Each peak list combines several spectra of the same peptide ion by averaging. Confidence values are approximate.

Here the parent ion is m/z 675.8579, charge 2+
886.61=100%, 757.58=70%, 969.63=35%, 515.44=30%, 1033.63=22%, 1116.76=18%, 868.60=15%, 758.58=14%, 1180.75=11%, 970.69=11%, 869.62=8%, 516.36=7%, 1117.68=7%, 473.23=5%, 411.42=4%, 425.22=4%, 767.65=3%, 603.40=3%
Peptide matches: {"GIFM[Oxidation]ELENLIR": "99%"}
Share of listed intensity explained: 73%
Backbone bonds with an ion: 5 of 10
Order not fixed by the main ion series: G1-I2, L6-E7, N8-R11
Matched peaks:
mz,ion
515.44,y4
516.36,y4+i
757.58,y6
758.58,y6+i
868.60,y7-18
886.61,y7
1033.63,y8
1180.75,y9

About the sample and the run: Taxon: Zea mays. The fragments were produced by HCD. Expect fragment mass errors of up to 0.5 m/z.